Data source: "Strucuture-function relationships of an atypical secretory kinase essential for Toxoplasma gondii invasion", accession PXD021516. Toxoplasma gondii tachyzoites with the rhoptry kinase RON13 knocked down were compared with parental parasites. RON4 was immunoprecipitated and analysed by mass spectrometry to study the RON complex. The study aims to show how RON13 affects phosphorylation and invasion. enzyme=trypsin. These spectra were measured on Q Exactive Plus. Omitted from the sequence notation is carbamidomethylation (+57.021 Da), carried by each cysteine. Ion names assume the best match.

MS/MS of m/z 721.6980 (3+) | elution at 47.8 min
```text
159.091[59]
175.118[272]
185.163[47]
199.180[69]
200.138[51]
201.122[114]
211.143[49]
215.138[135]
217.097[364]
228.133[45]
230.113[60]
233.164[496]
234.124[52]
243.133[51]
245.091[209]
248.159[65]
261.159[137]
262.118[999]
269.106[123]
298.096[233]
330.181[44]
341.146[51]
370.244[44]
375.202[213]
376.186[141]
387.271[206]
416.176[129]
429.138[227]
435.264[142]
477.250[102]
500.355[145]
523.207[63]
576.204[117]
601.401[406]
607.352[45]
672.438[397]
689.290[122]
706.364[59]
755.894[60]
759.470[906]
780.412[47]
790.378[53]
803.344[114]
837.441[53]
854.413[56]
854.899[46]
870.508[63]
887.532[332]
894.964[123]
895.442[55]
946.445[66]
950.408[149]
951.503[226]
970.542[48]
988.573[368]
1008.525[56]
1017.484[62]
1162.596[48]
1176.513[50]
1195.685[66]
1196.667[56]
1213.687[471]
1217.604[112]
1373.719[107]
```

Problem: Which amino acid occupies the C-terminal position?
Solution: The residue is arginine (R).

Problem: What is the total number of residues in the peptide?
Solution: The peptide is 18 residues long.

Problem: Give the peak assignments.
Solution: 175.12 y1 +R, 387.27 y3 +VL, 500.36 y4 +I, 601.40 y5 +T, 672.44 y6 +A, 759.47 y7 +S, 887.53 y8 +Q, 988.57 y9 +T, 1213.69 y11 +PQ, 607.35 y11++, 1373.72 y12 +C, 755.89 y13++ +H, 951.50 y16++ +LFM, 1008.53 y17++ +N, 262.12 b2 +FN, 375.20 b3 +L, 790.38 b6 +FMH, 950.41 b7 +C, 370.24 y3-NH3, 870.51 y8-NH3, 435.26 y8-H2O++, 1195.69 y11-H2O, 1196.67 y11-NH3, 245.09 b2-NH3, 234.12 a2, 200.14 NL-CO internal, 215.14 TI internal, 228.13 NL internal, 230.11 QT internal, 233.16 LF-CO internal, 261.16 LF internal, 269.11 MH internal, 298.10 HC internal, 416.18 FMH internal, 429.14 MHC internal, 523.21 HCPQ internal, 576.20 FMHC internal

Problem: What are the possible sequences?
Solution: FNLFMHCPQTQSATIVLR (99%)